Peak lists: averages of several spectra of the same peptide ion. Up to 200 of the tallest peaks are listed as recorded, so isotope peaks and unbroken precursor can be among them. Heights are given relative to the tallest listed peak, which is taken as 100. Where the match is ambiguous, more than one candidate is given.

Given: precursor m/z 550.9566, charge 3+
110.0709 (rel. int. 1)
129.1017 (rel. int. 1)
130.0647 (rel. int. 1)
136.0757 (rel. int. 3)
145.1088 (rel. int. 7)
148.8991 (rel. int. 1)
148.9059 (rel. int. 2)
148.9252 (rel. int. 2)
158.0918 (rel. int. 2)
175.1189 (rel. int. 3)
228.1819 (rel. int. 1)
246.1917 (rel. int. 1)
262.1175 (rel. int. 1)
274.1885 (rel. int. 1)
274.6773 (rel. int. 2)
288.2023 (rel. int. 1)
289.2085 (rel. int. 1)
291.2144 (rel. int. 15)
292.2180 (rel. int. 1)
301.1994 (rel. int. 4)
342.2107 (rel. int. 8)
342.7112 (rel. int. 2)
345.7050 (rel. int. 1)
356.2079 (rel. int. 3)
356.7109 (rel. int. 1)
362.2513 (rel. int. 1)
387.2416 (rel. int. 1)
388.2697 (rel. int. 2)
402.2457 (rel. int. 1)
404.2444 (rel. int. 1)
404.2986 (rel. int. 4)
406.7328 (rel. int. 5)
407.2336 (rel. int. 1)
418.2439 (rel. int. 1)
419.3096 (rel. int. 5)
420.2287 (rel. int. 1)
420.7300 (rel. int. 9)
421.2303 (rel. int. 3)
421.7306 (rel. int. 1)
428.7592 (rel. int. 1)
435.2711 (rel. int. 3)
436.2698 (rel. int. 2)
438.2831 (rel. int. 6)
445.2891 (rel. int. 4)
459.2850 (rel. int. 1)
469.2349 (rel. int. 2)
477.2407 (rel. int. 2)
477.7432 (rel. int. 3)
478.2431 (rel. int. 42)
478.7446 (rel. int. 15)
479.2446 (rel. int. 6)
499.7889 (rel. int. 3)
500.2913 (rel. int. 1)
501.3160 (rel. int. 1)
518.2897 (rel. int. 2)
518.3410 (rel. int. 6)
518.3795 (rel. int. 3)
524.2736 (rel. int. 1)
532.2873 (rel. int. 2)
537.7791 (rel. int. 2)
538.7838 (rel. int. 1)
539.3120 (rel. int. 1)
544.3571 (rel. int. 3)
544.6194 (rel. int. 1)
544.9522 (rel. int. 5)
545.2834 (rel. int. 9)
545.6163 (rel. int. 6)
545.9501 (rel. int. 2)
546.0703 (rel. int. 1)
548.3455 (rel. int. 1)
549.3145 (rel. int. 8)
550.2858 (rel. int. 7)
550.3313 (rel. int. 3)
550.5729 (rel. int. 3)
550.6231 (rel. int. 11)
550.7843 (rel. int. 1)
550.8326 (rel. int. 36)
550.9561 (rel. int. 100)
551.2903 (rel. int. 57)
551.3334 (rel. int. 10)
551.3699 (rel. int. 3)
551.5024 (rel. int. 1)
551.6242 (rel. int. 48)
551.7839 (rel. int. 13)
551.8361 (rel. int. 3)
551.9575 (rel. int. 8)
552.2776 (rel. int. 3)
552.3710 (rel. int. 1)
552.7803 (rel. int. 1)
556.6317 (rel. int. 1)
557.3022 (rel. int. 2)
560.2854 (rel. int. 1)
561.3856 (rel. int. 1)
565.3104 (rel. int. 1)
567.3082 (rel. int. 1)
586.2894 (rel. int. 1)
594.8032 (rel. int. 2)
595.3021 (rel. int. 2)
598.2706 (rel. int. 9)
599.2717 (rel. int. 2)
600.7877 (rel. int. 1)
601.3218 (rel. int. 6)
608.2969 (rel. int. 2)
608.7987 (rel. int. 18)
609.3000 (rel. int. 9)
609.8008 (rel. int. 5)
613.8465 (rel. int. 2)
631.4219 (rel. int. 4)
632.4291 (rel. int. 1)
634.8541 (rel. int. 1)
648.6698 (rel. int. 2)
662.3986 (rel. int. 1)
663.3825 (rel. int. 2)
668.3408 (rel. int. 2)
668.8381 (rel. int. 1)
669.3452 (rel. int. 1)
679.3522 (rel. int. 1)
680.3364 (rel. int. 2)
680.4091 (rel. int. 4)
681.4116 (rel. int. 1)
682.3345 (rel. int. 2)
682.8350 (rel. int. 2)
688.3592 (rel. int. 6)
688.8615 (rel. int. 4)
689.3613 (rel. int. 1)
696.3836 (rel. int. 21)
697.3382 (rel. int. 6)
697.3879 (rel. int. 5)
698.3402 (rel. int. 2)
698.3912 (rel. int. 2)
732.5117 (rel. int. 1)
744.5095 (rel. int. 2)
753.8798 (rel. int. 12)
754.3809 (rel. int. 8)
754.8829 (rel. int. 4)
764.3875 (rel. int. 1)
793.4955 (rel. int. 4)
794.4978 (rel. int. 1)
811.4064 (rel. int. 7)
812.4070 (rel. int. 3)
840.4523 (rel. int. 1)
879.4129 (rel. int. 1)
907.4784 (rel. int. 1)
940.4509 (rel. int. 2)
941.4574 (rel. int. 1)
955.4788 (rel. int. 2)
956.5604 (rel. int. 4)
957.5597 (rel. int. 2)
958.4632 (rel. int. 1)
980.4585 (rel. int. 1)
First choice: [iTRAQ4plex]-MK[iTRAQ4plex]YEDFNFIR
Assignment confidence: 99%
PTMs: an iTRAQ 4-plex tag on the N-terminus and an iTRAQ 4-plex tag on K2
Cleavages seen: 9 of 9
Peak assignments:
- prec 3+, 550.9561
- prec 3+ 13C, 551.2903
- b5 2+, 478.2431
- y5, 696.3836
- b7 2+, 608.7987
- b5 2+ 13C, 478.7446
- b4 2+, 420.7300
- prec-NH3 3+, 545.2834
- b7 2+ 13C, 609.3000
- y4, 549.3145
- y6, 811.4064
- tag ion, 145.1088
- b5 2+ 13C2, 479.2446
- y9 2+, 688.3592
- prec-NH3 3+ 13C, 545.6163
- y5 13C, 697.3879
- prec-H2O 3+, 544.9522
- b7 2+ 13C2, 609.8008
- y9 2+ 13C, 688.8615
- y3, 435.2711
- imm. Y, 136.0757
- y6 13C, 812.4070
- b3 2+, 356.2079
- y1, 175.1189
- b4 2+ 13C, 421.2303
- y7, 940.4509
- internal K[iTRAQ4plex]YED, 680.3364
- y4-NH3, 532.2873
- internal K[iTRAQ4plex]Y, 436.2698
- prec-NH3 3+ 13C2, 545.9501
- b5-H2O 2+, 469.2349
- b8 2+, 682.3345
- b2 2+, 274.6773
- y1-NH3, 158.0918
- b8 2+ 13C, 682.8350
- b5, 955.4788
- y5 13C2, 698.3912
- y2, 288.2023
- y5-NH3, 679.3522
- b2, 548.3455
- b4 2+ 13C2, 421.7306
- y7 13C, 941.4574
- b3 2+ 13C, 356.7109
- internal K[iTRAQ4plex]YE, 565.3104
- y9 2+ 13C2, 689.3613
- internal FN, 262.1175
- b4, 840.4523
- y3-NH3, 418.2439

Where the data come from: Taxonomy: Plasmodium falciparum. The method of fragmentation was HCD.